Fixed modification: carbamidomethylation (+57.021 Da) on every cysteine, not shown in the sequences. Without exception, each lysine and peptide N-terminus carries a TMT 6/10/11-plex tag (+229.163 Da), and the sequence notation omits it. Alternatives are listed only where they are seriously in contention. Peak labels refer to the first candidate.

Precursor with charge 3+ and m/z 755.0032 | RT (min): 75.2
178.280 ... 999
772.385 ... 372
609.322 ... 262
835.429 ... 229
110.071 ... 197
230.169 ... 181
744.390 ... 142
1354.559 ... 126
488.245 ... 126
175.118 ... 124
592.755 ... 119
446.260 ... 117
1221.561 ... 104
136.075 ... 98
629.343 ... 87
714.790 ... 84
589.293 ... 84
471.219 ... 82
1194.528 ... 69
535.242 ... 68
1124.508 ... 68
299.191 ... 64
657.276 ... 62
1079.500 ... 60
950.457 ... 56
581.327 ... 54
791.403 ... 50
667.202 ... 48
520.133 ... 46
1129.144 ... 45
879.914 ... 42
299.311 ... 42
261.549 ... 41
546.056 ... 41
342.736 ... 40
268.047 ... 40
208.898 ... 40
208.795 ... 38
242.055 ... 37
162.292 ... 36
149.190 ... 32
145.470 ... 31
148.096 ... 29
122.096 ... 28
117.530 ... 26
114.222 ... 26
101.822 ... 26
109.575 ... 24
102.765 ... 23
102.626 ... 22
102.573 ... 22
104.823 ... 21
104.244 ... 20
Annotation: 175.12 (y1), 488.25 (y4), 589.29 (y5), 835.43 (y7), 950.46 (y8), 1079.50 (y9), 1194.53 (y10), 1354.56 (y11), 299.19 (b1), 446.26 (b2), 609.32 (b3), 772.39 (b4), 535.24 (b6²⁺), 592.76 (b7²⁺), 657.28 (b8²⁺), 714.79 (b9²⁺), 471.22 (y4-NH3), 581.33 (a3), 744.39 (a4), 520.13 (int CDED), 110.07 (imm. H), 136.08 (imm. Y), 230.17 (intact tag)
Best match: S(-18.01)FYYHCDEDFVTPSER
Confidence: 0.90
PTMs: dehydration on S1 | Elemental formula: C99[13C]4H140N23[15N]O32S | Intensity explained: 57% | Measured neutral mass: 2261.988 Da

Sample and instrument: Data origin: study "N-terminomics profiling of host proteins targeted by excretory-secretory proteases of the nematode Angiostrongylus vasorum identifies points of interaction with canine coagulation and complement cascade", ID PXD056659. The study's record names Canis lupus familiaris and Angiostrongylus vasorum. Recorded for this sample: material: serum; health: healthy; tmt channels: Angiostrongylus vasorum ESP-treated and PBS control, 5 dogs each; extract: post-polymer N-terminal peptides (TAILS). The digestion used trypsin. The fragmentation method was HCD, and the measurements were made on Orbitrap Fusion Lumos.